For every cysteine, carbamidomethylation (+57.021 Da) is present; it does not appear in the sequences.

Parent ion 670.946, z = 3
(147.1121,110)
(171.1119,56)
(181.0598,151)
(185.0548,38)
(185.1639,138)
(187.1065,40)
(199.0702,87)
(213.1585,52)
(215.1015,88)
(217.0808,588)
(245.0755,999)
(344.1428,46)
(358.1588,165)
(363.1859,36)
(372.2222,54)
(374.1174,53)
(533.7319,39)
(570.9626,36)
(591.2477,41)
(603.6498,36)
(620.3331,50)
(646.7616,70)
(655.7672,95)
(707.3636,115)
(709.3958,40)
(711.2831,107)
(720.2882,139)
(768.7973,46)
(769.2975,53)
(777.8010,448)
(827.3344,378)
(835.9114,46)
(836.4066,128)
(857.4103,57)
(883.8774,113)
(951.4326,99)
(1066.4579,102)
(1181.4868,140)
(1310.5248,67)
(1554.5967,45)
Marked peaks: 147.1121 [y(1)], 363.1859 [y(3)], 620.3331 [y(5)], 707.3636 [y(6)], 836.4066 [y(7)], 951.4326 [y(8)], 1066.4579 [y(9)], 533.7319 [y(9) 2+], 1181.4868 [y(10)], 591.2477 [y(10) 2+], 1310.5248 [y(11)], 655.7672 [y(11) 2+], 720.2882 [y(12) 2+], 1554.5967 [y(13)], 777.8010 [y(13) 2+], 827.3344 [y(14) 2+], 883.8774 [y(15) 2+], 245.0755 [b(2)], 358.1588 [b(3)], 646.7616 [y(11)-H2O 2+], 711.2831 [y(12)-H2O 2+], 768.7973 [y(13)-H2O 2+], 217.0808 [a(2)], 185.1639 [internal IV-CO], 187.1065 [internal VD-CO], 213.1585 [internal IV], 215.1015 [internal VD], 344.1428 [internal VDE], 374.1174 [internal DEE], 769.2975 [y(13)-H2O 2+ isotope]
Peptide call: DEIVDEEDDDESTRTDK
Reliability: high
PTMs: none
Molecular formula: C78H123N21O41
Bonds covered: 13 of 16
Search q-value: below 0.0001
Precursor neutral mass: 2009.816 Da
Order not shown by the fragments: D1-E2, T13-R14, T15-D16

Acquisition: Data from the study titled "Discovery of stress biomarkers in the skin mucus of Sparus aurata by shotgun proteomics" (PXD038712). The sample analysed here came from Sparus aurata. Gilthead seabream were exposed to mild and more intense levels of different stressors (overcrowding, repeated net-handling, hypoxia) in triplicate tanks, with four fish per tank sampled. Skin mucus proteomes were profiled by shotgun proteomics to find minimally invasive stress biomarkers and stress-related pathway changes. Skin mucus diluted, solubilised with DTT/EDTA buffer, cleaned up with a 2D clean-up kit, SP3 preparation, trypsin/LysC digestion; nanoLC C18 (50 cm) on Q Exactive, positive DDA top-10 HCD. Sample details: material: skin mucus; treatment: hypoxia. The digestion used trypsin. Data acquired on Q Exactive.